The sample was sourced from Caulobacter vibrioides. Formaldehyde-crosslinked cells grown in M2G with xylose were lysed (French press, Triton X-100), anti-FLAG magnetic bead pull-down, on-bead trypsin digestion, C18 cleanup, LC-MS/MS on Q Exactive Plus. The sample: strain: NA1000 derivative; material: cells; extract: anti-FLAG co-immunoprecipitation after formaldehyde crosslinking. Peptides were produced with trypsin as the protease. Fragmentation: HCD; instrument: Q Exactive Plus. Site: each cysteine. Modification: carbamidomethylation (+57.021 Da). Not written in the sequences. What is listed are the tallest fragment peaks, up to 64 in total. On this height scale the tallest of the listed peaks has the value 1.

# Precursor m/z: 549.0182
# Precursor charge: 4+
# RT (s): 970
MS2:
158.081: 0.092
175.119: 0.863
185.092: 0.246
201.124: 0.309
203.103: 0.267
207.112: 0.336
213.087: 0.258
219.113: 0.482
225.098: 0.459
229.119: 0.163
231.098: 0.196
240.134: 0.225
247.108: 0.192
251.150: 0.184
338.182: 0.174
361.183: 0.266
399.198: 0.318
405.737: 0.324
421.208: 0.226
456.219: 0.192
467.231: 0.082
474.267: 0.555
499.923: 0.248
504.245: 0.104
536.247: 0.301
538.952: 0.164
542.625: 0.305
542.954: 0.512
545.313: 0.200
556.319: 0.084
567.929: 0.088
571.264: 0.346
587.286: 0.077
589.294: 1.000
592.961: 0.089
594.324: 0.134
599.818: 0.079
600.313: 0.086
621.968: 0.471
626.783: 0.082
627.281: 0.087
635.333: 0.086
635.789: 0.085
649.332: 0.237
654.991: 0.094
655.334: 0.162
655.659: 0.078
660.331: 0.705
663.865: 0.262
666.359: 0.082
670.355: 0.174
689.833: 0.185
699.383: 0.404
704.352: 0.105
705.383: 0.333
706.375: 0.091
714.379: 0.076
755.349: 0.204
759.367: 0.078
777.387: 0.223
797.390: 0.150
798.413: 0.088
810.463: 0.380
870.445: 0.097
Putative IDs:
  ETVSHLQKETENHADLADR: 0.99
Modifications: none; Elemental formula: C90H145N29O35; Calculated mass: 2192.0458 Da; Precursor mass error: -1.0 ppm; Matched intensity: 56%; Bonds covered: 12 of 18; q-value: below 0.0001; Organism: Caulobacter vibrioides
Peak identities:
y1	175.119
internal TV	201.124
a2	203.103
b2-H2O	213.087
internal SH	225.098
internal DL	229.119
b2	231.098
internal HL	251.150
internal SHL	338.182
y3	361.183
y7++	399.198
y8++	456.219
y4	474.267
b5-H2O	536.247
y10++	571.264
y5	589.294
y15+++	592.961
y16+++	621.968
y11-H2O++	626.783
y11-H2O++ iso1	627.281
y11++	635.789
b6-H2O	649.332
y17+++	654.991
y6	660.331
b12-H2O++	689.833
y13-NH3++	755.349
b7-H2O	777.387
y7	797.390